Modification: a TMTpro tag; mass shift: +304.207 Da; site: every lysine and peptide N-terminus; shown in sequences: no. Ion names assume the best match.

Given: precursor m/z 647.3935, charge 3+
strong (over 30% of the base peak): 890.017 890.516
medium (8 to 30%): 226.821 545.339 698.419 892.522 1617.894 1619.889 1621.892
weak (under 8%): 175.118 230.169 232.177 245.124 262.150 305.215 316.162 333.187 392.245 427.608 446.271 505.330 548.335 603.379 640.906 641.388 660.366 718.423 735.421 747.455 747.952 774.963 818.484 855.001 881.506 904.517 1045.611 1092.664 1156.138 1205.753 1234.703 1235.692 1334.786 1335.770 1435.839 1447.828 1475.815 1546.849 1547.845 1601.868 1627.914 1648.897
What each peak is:
- 175.118: y1 +R
- 262.150: y2 +S
- 333.187: y3 +A
- 446.271: y4 +L
- 545.339: y5 +V
- 660.366: y6 +D
- 1092.664: y7 +K
- 1205.753: y8 +I
- 603.379: y8++
- 1334.786: y9 +E
- 1435.839: y10 +T
- 718.423: y10++
- 774.963: y11++ +L
- 392.245: b1 +S
- 505.330: b2 +L
- 735.421: b4 +TE
- 640.906: b6++ +IK
- 698.419: b7++ +D
- 747.952: b8++ +V
- 245.124: y2-NH3
- 316.162: y3-NH3
- 641.388: p-H2O+++
- 305.215: intact tag
Best match: SLTEIKDVLASR, 99%
Modified residues: only the fixed ones | Molecular formula: C73[13C]14H152N18[15N]4O26 | Theoretical neutral mass: 1939.1599 Da | Share of listed intensity explained: 28% | Bonds covered: 11 of 11

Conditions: The digest was prepared with trypsin. These spectra were measured on Orbitrap Fusion Lumos.